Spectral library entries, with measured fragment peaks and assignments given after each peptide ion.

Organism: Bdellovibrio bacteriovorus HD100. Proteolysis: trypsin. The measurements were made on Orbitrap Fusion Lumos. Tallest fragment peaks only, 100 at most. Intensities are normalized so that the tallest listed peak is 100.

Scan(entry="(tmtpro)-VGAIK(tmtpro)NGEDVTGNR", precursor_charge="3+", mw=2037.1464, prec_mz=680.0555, peakList={226.817: 81, 226.832: 22, 230.171: 4, 233.184: 4, 243.374: 4, 305.214: (3, "intact tag"), 339.723: 4, 364.976: 4, 404.283: (13, "b1+"), 447.233: (5, "y4+"), 451.318: 9, 477.003: 5, 530.864: 4, 532.341: (7, "b3+"), 546.298: (26, "y5+"), 647.905: 35, 648.396: 10, 661.324: (5, "y6+"), 671.388: 5, 674.383: (6, "prec-NH3+++"), 745.319: 5, 746.934: (9, "b9++"), 817.944: (14, "y13++"), 847.396: (5, "y8+"), 848.575: 3, 867.480: 7, 903.499: 8, 930.002: 6, 930.502: 9, 933.515: 6, 939.014: 100, 942.022: 56, 961.431: (8, "y9+"), 1133.666: 11, 1155.942: 4, 1197.651: 11, 1199.642: 7, 1202.654: 5, 1331.727: 8, 1479.778: 5, 1634.890: (4, "y13+"), 1653.874: 4, 1698.844: 7, 1715.876: 19, 1727.906: 18, 1728.933: 7, 1730.921: 5, 1743.874: 4, 1986.130: 4})
Probability: 99%

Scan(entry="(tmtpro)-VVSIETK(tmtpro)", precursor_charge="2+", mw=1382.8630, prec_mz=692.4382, peakList={201.123: 5, 225.123: 4, 226.821: 29, 228.134: 8, 229.118: 5, 230.170: 12, 232.176: 10, 233.179: 20, 292.128: 8, 299.163: 4, 305.214: (30, "intact tag"), 307.676: 7, 339.165: 8, 357.177: 11, 363.192: 14, 376.257: 11, 376.286: (12, "a1+"), 388.236: 5, 388.287: 21, 403.280: 6, 404.282: (29, "b1+"), 412.726: 11, 434.256: 45, 450.318: 5, 451.320: (29, "y1+"), 489.335: 5, 490.331: 6, 503.351: (17, "b2+"), 519.351: 8, 519.854: 10, 534.304: 5, 548.372: 55, 552.369: (16, "y2+"), 590.384: (19, "b3+"), 597.319: 42, 614.344: 19, 618.382: 25, 660.402: 11, 681.409: (13, "y3+"), 695.440: 30, 697.382: 10, 703.469: (6, "b4+"), 703.932: 10, 705.413: 11, 725.377: 100, 794.494: (6, "y4+"), 796.450: 8, 817.989: 5, 819.460: 5, 824.446: 46, 832.510: (14, "b5+"), 847.478: 4, 877.555: 5, 881.522: (17, "y5+"), 948.502: 7, 952.506: 18, 957.049: 8, 957.548: 18, 960.061: 6, 980.593: (18, "y6+"), 1025.504: 3, 1037.700: 7, 1066.599: 3, 1074.624: 9, 1075.622: 9, 1079.649: 6, 1087.609: 4, 1151.699: 8, 1158.667: 7, 1163.596: 4, 1174.675: 3, 1180.617: 14, 1181.622: 16, 1194.677: 3, 1204.716: 5, 1205.712: 6, 1219.670: 6, 1221.737: 16, 1222.733: 72, 1228.749: 7, 1235.771: 5, 1247.730: 5, 1360.797: 2})
Probability: 99%